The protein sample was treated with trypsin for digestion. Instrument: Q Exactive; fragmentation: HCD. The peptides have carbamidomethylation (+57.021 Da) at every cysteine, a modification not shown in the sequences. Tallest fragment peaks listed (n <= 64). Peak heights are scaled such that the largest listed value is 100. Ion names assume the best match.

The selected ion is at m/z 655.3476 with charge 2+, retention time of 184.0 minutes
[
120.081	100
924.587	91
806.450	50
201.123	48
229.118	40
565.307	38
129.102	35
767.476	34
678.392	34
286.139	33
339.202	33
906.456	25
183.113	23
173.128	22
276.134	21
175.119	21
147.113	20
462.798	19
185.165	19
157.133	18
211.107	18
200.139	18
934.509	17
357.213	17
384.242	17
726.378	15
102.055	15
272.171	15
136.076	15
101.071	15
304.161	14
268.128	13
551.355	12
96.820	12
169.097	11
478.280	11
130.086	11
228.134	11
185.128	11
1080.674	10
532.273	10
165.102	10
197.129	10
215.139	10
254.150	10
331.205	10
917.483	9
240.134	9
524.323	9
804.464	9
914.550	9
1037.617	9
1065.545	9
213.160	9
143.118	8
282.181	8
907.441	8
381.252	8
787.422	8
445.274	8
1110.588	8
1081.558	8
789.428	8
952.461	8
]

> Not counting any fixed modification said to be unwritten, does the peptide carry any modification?
No, there is none to report.

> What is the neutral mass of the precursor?
That works out to 1308.681 Da: (m/z − 1.00728) × 2.

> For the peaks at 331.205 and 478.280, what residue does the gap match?
The difference is 147.075, which corresponds to phenylalanine (F), residue mass 147.068.

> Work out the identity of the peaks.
[(175.119, "y1"), (331.205, "y3"), (478.280, "y4"), (565.307, "y5"), (678.392, "y6"), (806.450, "y7"), (934.509, "y8"), (229.118, "b2"), (789.428, "y7-NH3"), (917.483, "y8-NH3"), (211.107, "b2-H2O"), (201.123, "a2"), (101.071, "Imm-Q"), (120.081, "Imm-F")]

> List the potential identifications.
LDFQQLSFGVR, 99%

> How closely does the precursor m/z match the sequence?
The m/z calculates to 655.3486, so the error is -1.5 ppm.